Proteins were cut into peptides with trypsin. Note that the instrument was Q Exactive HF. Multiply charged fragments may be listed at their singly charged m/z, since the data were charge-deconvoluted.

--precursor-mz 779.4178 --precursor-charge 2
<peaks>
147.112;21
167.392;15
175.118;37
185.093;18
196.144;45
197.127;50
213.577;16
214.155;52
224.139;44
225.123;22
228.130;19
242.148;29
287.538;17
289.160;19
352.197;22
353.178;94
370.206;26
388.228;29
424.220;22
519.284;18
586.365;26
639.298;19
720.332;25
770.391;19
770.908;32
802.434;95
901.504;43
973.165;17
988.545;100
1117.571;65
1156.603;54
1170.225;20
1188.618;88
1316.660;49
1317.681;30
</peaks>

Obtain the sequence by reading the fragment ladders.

Precursor m/z 779.4178, charge 2+, neutral mass 1556.821 Da.

Reading from the C-terminal end, the y series starts at water plus a proton (19.018):
y1 175.118: +156.100 = R
y2 289.160: +114.042 = N
y3 388.228: +99.068 = V
y5 586.365: +198.137 = possibly V + V
y7 802.434: +216.069 = maybe D + T, or E + S; order not shown
y8 901.504: +99.070 = V
y9 988.545: +87.041 = S
y10 1117.571: +129.026 = E
y11 1188.618: +71.047 = A
y12 1316.660: +128.042 = Q
End of the y ladder to MH+: 241.17 = maybe K + L/I; order not shown

The b-ion series, read from the N-terminus, with a start of 1.007 (one proton):
b2 242.148: +241.141 = maybe L/I + Q; order not shown
b3 370.206: +128.058 = Q

These steps get as far as [241.141]QAESV[216.069][198.137]VNR, leaving the gaps open.

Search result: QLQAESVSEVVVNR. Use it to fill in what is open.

241.141 = QL (calculated 241.143)
216.069 = SE (calculated 216.075)
198.137 = VV (calculated 198.137)
The peptide's calculated mass is 1556.816 Da.

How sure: 99%
Ion assignments: y1 = 175.118; y2 = 289.160; y3 = 388.228; y5 = 586.365; y7 = 802.434; y8 = 901.504; y9 = 988.545; y10 = 1117.571; y11 = 1188.618; y12 = 1316.660; b2 = 242.148; b3 = 370.206; b2-H2O = 224.139; b2-NH3 = 225.123; b3-H2O = 352.197; b3-NH3 = 353.178; b4-NH3 = 424.220; b6-H2O = 639.298; a2 = 214.155; p-H2O++ = 770.391; p-NH3++ = 770.908